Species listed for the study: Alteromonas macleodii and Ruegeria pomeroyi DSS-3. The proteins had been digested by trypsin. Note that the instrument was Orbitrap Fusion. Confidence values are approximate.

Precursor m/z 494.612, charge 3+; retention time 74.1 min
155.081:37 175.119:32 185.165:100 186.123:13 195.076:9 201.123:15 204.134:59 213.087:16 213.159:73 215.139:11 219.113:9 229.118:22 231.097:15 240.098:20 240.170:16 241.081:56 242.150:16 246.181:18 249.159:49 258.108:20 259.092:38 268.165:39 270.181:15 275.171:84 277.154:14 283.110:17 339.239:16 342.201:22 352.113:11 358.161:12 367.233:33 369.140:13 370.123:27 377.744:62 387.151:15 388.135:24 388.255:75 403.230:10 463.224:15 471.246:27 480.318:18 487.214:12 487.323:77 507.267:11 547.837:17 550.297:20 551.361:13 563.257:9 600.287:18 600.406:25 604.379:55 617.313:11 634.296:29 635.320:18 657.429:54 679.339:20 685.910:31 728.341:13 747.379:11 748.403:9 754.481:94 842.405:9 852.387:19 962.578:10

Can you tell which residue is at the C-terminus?
Lysine, i.e. K.

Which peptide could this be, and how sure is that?
- IVEEEQPGIVLAGK | high

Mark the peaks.
155.08 internal PG
185.17 a2
186.12 y2-H2O
201.12 internal VE-CO
204.13 y2
213.16 b2
229.12 internal VE
231.10 internal EE-CO
240.10 internal EQ-H2O
241.08 internal EE-H2O
242.15 internal LAG
258.11 internal EQ
259.09 internal EE
268.17 internal PGI
270.18 internal GIV
275.17 y3
342.20 b3
358.16 internal VEE
367.23 internal PGIV
369.14 internal EEQ-H2O
370.12 internal EEE-H2O
377.74 y8²⁺
387.15 internal EEQ
388.14 internal EEE
388.26 y4
471.25 b4
480.32 internal PGIVL
487.32 y5
600.29 b5
600.41 y6
657.43 y7
728.34 b6
754.48 y8

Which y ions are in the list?
y2, y3, y4, y5, y6, y7 and y8.

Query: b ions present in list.
b2, b3, b4, b5 and b6.